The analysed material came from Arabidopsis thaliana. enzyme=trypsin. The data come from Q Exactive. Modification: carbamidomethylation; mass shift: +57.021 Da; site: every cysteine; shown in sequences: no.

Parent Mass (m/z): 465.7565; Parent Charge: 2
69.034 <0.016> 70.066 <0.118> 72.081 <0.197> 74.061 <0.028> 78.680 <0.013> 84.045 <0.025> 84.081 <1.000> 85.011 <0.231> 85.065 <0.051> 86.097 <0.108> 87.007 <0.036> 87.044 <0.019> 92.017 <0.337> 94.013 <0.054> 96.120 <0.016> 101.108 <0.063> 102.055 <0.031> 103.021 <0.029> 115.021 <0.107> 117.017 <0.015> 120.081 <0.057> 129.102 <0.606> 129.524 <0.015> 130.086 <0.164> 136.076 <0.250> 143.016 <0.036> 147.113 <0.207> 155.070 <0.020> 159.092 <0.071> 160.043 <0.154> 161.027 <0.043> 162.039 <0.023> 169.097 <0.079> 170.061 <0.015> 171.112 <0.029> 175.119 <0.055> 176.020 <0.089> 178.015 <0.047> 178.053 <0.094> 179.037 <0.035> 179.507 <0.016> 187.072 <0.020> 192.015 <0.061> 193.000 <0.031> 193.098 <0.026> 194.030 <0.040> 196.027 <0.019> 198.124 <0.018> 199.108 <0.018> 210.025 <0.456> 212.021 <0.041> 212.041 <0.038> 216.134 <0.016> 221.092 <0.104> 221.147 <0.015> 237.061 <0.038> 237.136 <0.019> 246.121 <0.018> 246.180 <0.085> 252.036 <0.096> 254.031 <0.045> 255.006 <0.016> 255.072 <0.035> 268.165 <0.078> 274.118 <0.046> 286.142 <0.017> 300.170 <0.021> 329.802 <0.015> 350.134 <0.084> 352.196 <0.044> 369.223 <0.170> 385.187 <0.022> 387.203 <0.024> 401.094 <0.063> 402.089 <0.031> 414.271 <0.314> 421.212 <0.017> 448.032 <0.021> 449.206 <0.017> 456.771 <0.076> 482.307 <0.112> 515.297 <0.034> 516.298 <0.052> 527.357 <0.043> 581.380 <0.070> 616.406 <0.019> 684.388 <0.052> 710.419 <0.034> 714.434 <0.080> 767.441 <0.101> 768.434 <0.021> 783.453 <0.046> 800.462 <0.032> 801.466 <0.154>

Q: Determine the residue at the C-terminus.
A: R (arginine).

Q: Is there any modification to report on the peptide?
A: Negative.

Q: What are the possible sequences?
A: YGEVLPPR (prob. 0.99)

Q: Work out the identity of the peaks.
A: 70.066 Imm-P, 72.081 Imm-V, 84.045 Imm-E-H2O, 86.097 Imm-L/I, 102.055 Imm-E, 136.076 Imm-Y, 175.119 y1, 193.098 a2, 221.092 b2, 350.134 b3, 352.196 y3-NH3, 369.223 y3, 449.206 b4, 482.307 y4, 581.380 y5, 710.419 y6, 767.441 y7
Probable second peptide in the scan: KSWIPAVK (2+, m/z 464.78): 147.113 y1, 216.134 b2, 246.180 y2, 414.271 y4, 515.297 b4, 527.357 y5, 800.462 y7